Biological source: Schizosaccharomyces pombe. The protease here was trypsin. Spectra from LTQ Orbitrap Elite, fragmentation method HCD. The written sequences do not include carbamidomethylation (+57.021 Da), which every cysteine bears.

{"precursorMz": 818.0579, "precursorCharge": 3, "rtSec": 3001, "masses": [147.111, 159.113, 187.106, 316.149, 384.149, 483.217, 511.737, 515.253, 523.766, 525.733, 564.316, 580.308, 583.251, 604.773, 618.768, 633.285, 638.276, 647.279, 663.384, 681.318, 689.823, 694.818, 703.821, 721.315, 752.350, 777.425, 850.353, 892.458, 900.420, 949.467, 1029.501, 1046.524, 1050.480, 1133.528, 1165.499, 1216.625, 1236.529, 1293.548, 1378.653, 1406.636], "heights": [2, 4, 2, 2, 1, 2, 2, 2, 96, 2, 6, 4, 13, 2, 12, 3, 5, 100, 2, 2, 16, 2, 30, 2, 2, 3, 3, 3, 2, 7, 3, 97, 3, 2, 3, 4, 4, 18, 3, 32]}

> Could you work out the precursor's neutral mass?
Multiplying (m/z − 1.00728) by 3 gives a neutral mass of 2451.152 Da.

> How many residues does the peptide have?
The peptide has 23 residues.

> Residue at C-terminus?
That is lysine (K).

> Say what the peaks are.
y1 at 147.11, a2 at 159.11, b2 at 187.11, b3 at 316.15, internal PGDN at 384.15, internal PGDNV at 483.22, y10-NH3 2+ at 515.25, y10 2+ at 523.77, b9 2+ at 525.73, y5 at 564.32, y11 2+ at 580.31, b10 2+ at 583.25, b11 2+ at 618.77, b12-H2O 2+ at 638.28, b12 2+ at 647.28, y6 at 663.38, b13-H2O 2+ at 694.82, b13 2+ at 703.82, b6 at 721.32, b14 2+ at 752.35, y7 at 777.43, b7 at 850.35, y8 at 892.46, y9 at 949.47, y10-NH3 at 1029.50, y10 at 1046.52, b9 at 1050.48, y21 2+ at 1133.53, b10 at 1165.50, y12 at 1216.63, b11 at 1236.53, b12 at 1293.55, b13 at 1406.64

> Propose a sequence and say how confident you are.
SVEMHHESLDAGLPGDNVGFNVK, probability 0.99

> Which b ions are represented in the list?
b2, b3, b6, b7, b9, b10, b11, b12, b13 and b14.

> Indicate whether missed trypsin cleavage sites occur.
Missed sites: 0.

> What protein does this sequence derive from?
Elongation factor 1-alpha-A (tef101, P0CT53), residues 289 to 311; it is shared, with other genes numbering 1.